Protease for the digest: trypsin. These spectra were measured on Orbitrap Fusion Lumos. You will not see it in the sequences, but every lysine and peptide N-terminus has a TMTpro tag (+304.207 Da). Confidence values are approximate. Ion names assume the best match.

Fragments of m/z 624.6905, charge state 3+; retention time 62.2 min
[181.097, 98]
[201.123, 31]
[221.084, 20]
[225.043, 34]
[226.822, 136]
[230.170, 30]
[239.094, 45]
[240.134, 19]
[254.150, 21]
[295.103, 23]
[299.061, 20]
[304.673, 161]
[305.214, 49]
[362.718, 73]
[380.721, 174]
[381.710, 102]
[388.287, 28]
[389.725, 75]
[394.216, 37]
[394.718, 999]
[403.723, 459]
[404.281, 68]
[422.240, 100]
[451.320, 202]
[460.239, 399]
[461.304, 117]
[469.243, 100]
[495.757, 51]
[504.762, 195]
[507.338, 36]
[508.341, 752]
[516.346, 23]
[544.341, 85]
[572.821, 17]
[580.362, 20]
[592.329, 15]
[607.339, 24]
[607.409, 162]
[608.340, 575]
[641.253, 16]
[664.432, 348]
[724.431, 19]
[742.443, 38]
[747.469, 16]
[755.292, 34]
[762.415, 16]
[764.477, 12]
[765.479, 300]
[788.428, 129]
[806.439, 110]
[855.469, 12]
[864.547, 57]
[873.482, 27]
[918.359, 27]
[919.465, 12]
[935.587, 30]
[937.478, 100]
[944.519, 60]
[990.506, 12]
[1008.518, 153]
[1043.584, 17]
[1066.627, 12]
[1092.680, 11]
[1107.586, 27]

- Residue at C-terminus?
  Lysine, i.e. K.

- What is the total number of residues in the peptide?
  13 residues.

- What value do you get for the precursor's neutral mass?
  1871.050 Da, from (m/z − 1.00728) × 3.

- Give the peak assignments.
  451.320 y1 +K
508.341 y2 +G
607.409 y3 +V
664.432 y4 +G
765.479 y5 +T
864.547 y6 +V
935.587 y7 +A
1066.627 y8 +M
404.281 b1 +V
461.304 b2 +G
608.340 b3 +M(ox)
806.439 b5 +PT
937.478 b6 +M
1008.518 b7 +A
1107.586 b8 +V
747.469 y5-H2O
544.341 b3-CH4SO
742.443 b5-CH4SO
788.428 b5-H2O
873.482 b6-CH4SO
919.465 b6-H2O
944.519 b7-CH4SO
990.506 b7-H2O
1043.584 b8-CH4SO
201.123 VT internal
305.214 intact tag

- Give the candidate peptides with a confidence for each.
  VGM(ox)PTMAVTGVGK - high

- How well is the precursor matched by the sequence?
  -0.5 ppm, based on a calculated m/z of 624.6908.

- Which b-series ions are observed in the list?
  b1, b2, b3, b5, b6, b7 and b8.

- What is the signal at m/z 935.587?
  The ion at m/z 935.587 is y7, corresponding to the last 7 residues (AVTGVGK), charge 1+.

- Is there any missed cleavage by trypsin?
  It has none.